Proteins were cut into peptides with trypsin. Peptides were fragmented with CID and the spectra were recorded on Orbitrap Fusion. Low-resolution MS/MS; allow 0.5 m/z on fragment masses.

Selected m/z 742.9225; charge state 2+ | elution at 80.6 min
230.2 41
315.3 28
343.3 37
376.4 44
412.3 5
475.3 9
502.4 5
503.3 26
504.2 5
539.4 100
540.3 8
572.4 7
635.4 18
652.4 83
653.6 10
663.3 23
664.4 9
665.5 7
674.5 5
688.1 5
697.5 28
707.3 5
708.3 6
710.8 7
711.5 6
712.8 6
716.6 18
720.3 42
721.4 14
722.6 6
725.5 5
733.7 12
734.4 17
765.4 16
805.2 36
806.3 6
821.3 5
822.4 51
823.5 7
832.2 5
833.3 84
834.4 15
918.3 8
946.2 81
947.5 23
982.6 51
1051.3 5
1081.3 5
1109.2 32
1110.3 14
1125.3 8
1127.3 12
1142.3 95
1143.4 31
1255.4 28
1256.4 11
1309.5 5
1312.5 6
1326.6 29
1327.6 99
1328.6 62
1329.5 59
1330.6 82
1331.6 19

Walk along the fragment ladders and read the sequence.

Precursor m/z 742.9225, charge 2+, neutral mass 1483.830 Da.

y-ion ladder, read starting at the C-terminus, from H2O plus a proton (19.018):
y1 376.4: +357.4 = K(+229.16)
y2 539.4: +163.0 = Y
y3 652.4: +113.0 = L/I
y4 765.4: +113.0 = L/I
y5 822.4: +57.0 = G
y6 982.6: +160.2 = C(+57.02)
y7 1142.3: +159.7 = C(+57.02)
Mass difference, last y ion to MH+: 342.5 = L/I with the terminal +229.16

With a proton (1.007) as the starting point, the b ladder from the N-terminus reads:
b1 343.3: +342.3 = L/I with the terminal +229.16
b2 503.3: +160.0 = C(+57.02)
b3 663.3: +160.0 = C(+57.02)
b4 720.3: +57.0 = G
b5 833.3: +113.0 = L/I
What is left from the last b ion to MH+ less water: 633.5 = a gap (residues unknown)

Assigned peptide (+229.16)-IC(+57.02)C(+57.02)GIIYK(+229.16), theoretical mass 1483.830 Da. These steps cannot tell L from I.

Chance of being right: 0.99
Peak identities:
315.3 a_1
343.3 b_1
376.4 y_1
475.3 a_2
503.3 b_2
504.2 b_2 M+1
539.4 y_2
540.3 y_2 M+1
635.4 a_3 or y_3-17
652.4 y_3
663.3 b_3
664.4 b_3 M+1
720.3 b_4
721.4 b_4 M+1
733.7 prec-18^2
765.4 y_4
822.4 y_5
823.5 y_5 M+1
833.3 b_5
834.4 b_5 M+1
982.6 y_6
1142.3 y_7
1143.4 y_7 M+1